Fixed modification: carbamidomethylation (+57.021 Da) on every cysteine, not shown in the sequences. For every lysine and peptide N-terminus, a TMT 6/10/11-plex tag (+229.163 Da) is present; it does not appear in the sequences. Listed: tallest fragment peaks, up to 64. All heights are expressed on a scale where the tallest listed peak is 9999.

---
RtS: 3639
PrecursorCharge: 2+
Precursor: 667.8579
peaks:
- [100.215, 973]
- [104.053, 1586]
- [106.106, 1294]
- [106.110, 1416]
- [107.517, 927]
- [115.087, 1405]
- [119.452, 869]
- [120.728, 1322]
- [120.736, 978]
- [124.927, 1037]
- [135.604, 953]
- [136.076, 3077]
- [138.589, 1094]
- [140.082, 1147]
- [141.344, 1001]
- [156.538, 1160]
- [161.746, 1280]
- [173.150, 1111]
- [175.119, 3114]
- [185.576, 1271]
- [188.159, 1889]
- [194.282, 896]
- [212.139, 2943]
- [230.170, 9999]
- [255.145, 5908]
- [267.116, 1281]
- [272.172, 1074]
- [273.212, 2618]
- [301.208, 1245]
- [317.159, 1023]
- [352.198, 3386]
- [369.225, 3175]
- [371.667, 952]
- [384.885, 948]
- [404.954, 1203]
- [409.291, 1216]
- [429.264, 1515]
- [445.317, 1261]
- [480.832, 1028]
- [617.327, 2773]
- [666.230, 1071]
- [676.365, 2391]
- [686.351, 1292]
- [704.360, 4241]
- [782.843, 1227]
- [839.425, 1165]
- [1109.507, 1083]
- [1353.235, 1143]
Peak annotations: 104.053 = imm(M), 136.076 = imm(Y), 175.119 = y1, 230.170 = intact tag, 255.145 = y2-NH3, 272.172 = y2, 273.212 = a1, 301.208 = b1, 352.198 = y3-NH3, 369.225 = y3, 429.264 = b3, 617.327 = b5, 676.365 = a6, 686.351 = b6-H2O, 704.360 = b6
First choice: AAGMGSYVPPR (confident)
Chemical formula: C56[13C]4H96N15[15N]O16S
Monoisotopic mass: 1333.7015 Da
Mass error: -0.2 ppm
Share of listed intensity explained: 55%
Cleavages seen: 7 of 10
Organism: Homo sapiens
Neutral mass: 1333.701 Da
Residues whose order the peaks leave open: A2-G3, M4-G5, Y7-V8

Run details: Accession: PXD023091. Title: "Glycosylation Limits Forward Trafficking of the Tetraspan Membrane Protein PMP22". The biological source of the sample is Homo sapiens. Sample conditions: strain: HEK293; material: cell lysate; treatment: anti-myc co-immunoprecipitation (PMP22 bait); extract: anti-myc immunoprecipitate; method: TMT 6-plex, MudPIT LC-MS/MS. The sample was digested using trypsin. The peptide ions were fragmented by HCD.